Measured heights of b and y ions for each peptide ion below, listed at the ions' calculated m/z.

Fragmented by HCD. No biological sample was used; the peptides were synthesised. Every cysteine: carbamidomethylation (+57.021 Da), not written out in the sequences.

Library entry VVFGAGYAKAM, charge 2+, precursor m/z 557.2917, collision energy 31
* 150.058,2199 (y1+)
* 199.144,9999 (b2+)
* 221.095,1400 (y2+)
* 346.213,600 (b3+)
* 349.190,2600 (y3+)
* 356.178,300 (y7++)
* 403.234,500 (b4+)
* 420.228,2600 (y4+)
* 458.223,2199 (y9++)
* 474.271,400 (b5+)
* 531.293,100 (b6+)
* 583.291,1100 (y5+)
* 640.312,3601 (y6+)
* 694.356,200 (b7+)
* 711.349,2300 (y7+)
* 765.393,200 (b8+)
* 768.371,6000 (y8+)
* 893.488,200 (b9+)
* 915.439,9398 (y9+)
* 964.525,300 (b10+)
* 1014.508,600 (y10+)

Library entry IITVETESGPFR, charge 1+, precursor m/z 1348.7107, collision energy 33
* 175.119,4499 (y1+)
* 227.175,1999 (b2+)
* 328.223,3501 (b3+)
* 419.240,1999 (y3+)
* 427.292,800 (b4+)
* 476.262,3200 (y4+)
* 556.334,700 (b5+)
* 563.294,9999 (y5+)
* 692.336,1400 (y6+)
* 793.384,7699 (y7+)
* 1021.495,600 (y9+)

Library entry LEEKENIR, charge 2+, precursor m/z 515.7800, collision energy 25
* 175.119,900 (y1+)
* 243.134,5097 (b2+)
* 288.203,300 (y2+)
* 330.195,400 (y5++)
* 372.177,1400 (b3+)
* 394.717,9999 (y6++)
* 402.246,1100 (y3+)
* 459.238,3999 (y7++)
* 500.271,300 (b4+)
* 531.289,3701 (y4+)
* 629.314,400 (b5+)
* 659.383,2900 (y5+)
* 743.357,200 (b6+)
* 788.426,7201 (y6+)
* 856.441,400 (b7+)
* 917.469,900 (y7+)

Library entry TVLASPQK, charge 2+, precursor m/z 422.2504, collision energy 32
* 147.113,400 (y1+)
* 201.123,4899 (b2+)
* 275.171,500 (y2+)
* 314.207,400 (b3+)
* 322.192,100 (y6++)
* 372.224,7402 (y3+)
* 459.256,3300 (y4+)
* 530.293,2900 (y5+)
* 643.377,9999 (y6+)
* 742.446,300 (y7+)

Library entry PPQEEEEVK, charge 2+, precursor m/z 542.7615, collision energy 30
* 147.113,2700 (y1+)
* 195.113,400 (b2+)
* 246.181,3999 (y2+)
* 323.171,400 (b3+)
* 375.224,300 (y3+)
* 445.709,200 (y7++)
* 452.214,600 (b4+)
* 494.235,9999 (y8++)
* 504.266,400 (y4+)
* 581.257,800 (b5+)
* 633.309,400 (y5+)
* 710.299,1200 (b6+)
* 762.352,900 (y6+)
* 839.342,5200 (b7+)
* 890.410,1000 (y7+)
* 938.410,1700 (b8+)
* 987.463,2900 (y8+)